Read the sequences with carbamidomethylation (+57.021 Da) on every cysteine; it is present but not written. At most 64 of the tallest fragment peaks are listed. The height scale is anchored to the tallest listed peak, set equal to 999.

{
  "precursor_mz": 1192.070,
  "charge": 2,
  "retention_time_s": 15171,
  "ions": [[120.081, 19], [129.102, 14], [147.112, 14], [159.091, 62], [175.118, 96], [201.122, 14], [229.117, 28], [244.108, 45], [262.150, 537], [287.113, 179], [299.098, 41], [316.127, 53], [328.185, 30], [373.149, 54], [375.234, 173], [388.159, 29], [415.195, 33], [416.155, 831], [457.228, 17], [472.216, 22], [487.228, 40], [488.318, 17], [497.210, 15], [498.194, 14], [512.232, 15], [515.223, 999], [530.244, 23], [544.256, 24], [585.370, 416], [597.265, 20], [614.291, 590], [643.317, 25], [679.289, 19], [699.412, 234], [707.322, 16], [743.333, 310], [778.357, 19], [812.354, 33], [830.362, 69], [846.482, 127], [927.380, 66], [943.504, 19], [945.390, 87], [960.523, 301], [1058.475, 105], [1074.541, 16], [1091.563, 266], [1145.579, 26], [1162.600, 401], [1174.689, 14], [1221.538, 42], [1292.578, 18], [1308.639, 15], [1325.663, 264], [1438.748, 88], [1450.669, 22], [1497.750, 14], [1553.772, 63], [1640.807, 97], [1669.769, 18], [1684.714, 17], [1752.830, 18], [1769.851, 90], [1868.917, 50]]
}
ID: (+43.01)-GWEVVESDLYAMNFNPIISR
Probability correct: 99%
Close rivals: none
Modifications: carbamylation on the N-terminus; Formula: C107H159N27O33S; Monoisotopic mass: 2382.1314 Da; Share of listed intensity explained: 94%; Bond coverage: 18 of 19; Protein's organism: Homo sapiens; Precursor neutral mass: 2382.125 Da; Order not shown by the fragments: G1-W2
Fragment assignments: 120.081 is Imm-F, 159.091 is Imm-W, 175.118 is y1, 201.122 is IS internal, 229.117 is EV internal, 262.150 is y2, 287.113 is b2, 316.127 is WE internal, 328.185 is EVV internal, 375.234 is y3, 388.159 is a3, 415.195 is WEV internal, 416.155 is b3, 457.228 is EVVE internal, 487.228 is a4, 488.318 is y4, 497.210 is b4-18, 515.223 is b4, 585.370 is y5, 614.291 is b5, 699.412 is y6, 743.333 is b6, 812.354 is b7-18, 830.362 is b7, 846.482 is y7, 927.380 is b8-18, 943.504 is y8-17, 945.390 is b8, 960.523 is y8, 1058.475 is b9, 1074.541 is y9-17, 1091.563 is y9, 1145.579 is y10-17, 1162.600 is y10, 1221.538 is b10, 1292.578 is b11, 1308.639 is y11-17, 1325.663 is y11, 1438.748 is y12, 1553.772 is y13, 1640.807 is y14, 1684.714 is b14, 1752.830 is y15-17, 1769.851 is y15, 1868.917 is y16

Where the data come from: The sample originates from Homo sapiens. Recorded for this sample: material: cell line; strain: 59M. Proteolysis: trypsin. Fragmentation mode: HCD.